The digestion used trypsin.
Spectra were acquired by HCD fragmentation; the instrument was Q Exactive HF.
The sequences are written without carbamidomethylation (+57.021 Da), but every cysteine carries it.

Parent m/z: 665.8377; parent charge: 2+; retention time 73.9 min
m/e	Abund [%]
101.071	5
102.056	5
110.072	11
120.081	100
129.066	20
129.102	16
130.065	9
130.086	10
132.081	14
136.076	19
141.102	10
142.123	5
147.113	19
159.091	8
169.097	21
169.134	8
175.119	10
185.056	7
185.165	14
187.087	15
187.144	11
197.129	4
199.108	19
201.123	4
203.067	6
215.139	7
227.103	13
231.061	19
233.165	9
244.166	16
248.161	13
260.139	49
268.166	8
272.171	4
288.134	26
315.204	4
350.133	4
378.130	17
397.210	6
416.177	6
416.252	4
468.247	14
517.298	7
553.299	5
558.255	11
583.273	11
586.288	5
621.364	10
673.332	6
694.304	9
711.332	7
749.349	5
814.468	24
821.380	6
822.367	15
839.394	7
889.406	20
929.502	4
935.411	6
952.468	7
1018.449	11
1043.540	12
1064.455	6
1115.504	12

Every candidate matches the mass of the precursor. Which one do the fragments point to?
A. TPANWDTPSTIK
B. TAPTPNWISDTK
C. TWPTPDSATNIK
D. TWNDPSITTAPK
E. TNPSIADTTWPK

Answer: D, TWNDPSITTAPK. For the b and y ions, the match counts are 2 for A, 3 for B, 3 for C, 9 for D and 2 for E.

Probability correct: 99%
Interpreted peaks:
129.102	y1-H2O
130.086	y1-NH3
147.113	y1
159.091	immonium W
244.166	y2
260.139	a2
288.134	b2
315.204	y3
416.252	y4
517.298	y5
814.468	y8
929.502	y9
1043.540	y10
Likely co-fragmented peptide: LTPESEYTFSR, charge 2, m/z 665.32; its peaks: y1 175.119, b2 215.139, y5 673.332, y7 889.406, y8 1018.449, y9 1115.504